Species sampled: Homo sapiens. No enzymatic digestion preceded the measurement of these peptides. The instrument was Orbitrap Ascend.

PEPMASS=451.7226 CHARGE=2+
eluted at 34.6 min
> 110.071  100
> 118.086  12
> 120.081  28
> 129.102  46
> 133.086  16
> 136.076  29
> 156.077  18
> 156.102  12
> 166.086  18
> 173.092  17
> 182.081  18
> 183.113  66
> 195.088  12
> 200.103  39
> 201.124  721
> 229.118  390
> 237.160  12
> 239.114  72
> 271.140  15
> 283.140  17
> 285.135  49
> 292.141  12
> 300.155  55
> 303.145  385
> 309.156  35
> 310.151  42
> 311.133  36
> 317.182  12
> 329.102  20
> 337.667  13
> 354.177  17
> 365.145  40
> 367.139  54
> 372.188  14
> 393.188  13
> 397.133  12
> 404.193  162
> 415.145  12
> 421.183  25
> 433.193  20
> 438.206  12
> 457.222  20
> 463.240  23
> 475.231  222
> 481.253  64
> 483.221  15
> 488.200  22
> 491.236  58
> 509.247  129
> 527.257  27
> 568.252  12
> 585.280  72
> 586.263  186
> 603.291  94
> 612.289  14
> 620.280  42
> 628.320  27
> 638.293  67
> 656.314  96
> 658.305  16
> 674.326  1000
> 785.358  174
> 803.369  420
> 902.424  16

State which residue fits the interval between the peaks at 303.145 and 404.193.
The interval measures 101.048 and matches threonine (T), residue mass 101.048.

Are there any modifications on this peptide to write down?
No, nothing to report.

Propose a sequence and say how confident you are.
- VEAQATHF (0.99)

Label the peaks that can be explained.
110.07 → imm(H)
120.08 → imm(F)
166.09 → y1
173.09 → internal AT
200.10 → internal AQ
201.12 → a2
229.12 → b2
239.11 → internal TH
271.14 → internal AQA
285.14 → y2-H2O
292.14 → internal ATH-H2O
300.16 → b3
303.15 → y2
310.15 → internal ATH
337.67 → y6^2
372.19 → internal AQAT
404.19 → y3
457.22 → y4-H2O
475.23 → y4
585.28 → y5-H2O
586.26 → y5-NH3
603.29 → y5
656.31 → y6-H2O
674.33 → y6
785.36 → y7-H2O
803.37 → y7